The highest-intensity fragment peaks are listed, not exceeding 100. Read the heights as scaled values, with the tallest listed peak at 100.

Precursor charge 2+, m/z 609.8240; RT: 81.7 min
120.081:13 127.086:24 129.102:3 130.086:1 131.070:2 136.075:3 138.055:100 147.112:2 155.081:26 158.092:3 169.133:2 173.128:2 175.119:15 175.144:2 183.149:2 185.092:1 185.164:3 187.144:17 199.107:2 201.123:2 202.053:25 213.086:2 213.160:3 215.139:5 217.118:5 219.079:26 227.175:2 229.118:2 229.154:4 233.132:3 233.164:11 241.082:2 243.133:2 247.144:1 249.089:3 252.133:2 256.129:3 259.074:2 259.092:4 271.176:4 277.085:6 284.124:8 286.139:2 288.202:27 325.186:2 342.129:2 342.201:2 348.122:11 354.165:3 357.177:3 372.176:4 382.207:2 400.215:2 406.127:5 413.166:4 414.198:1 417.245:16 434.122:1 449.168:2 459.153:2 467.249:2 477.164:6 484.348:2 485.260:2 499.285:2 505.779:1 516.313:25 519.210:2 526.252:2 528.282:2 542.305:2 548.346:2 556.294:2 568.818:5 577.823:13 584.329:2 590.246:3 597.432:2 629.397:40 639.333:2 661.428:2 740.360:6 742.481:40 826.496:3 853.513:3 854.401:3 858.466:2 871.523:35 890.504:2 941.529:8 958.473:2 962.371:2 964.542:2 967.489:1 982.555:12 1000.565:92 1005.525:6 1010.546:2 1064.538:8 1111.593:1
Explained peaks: 155.081 -> b2-CH4SO, 158.092 -> y1-NH3, 175.119 -> y1, 185.164 -> internal LV-CO, 201.123 -> internal VE-CO, 213.160 -> internal LV, 215.139 -> internal EL-CO, 219.079 -> b2, 227.175 -> internal LL, 229.118 -> internal VE, 241.082 -> internal EE-H2O, 243.133 -> internal EL, 249.089 -> internal M(ox)E-CO, 259.074 -> internal M(ox)E-H2O, 259.092 -> internal EE, 271.176 -> y2-NH3, 277.085 -> internal M(ox)E, 284.124 -> b3-CH4SO, 288.202 -> y2, 342.201 -> internal LVE, 348.122 -> b3, 354.165 -> internal EEL-H2O, 372.176 -> internal EEL, 400.215 -> y3-NH3, 406.127 -> internal M(ox)EE, 413.166 -> b4-CH4SO, 417.245 -> y3, 449.168 -> a4, 459.153 -> b4-H2O, 477.164 -> b4, 485.260 -> internal EELL, 499.285 -> y4-NH3, 516.313 -> y4, 519.210 -> internal M(ox)EEL, 526.252 -> b5-CH4SO, 577.823 -> p-CH4SO 2+, 590.246 -> b5, 629.397 -> y5, 639.333 -> b6-CH4SO, 742.481 -> y6, 853.513 -> y7-H2O, 871.523 -> y7, 982.555 -> y8-H2O, 1000.565 -> y8
Proposed peptides:
#1 AM(ox)EELLVELR, 99%
Modifications: oxidation on M2
Precursor error: +0.7 ppm
Share of listed intensity explained: 60%
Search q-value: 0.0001
Measured neutral mass: 1217.633 Da

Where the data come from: The sample comes from Marchantia polymorpha. Proteins were proteolysed with trypsin. MS/MS on Orbitrap Exploris 480, fragmentation by HCD.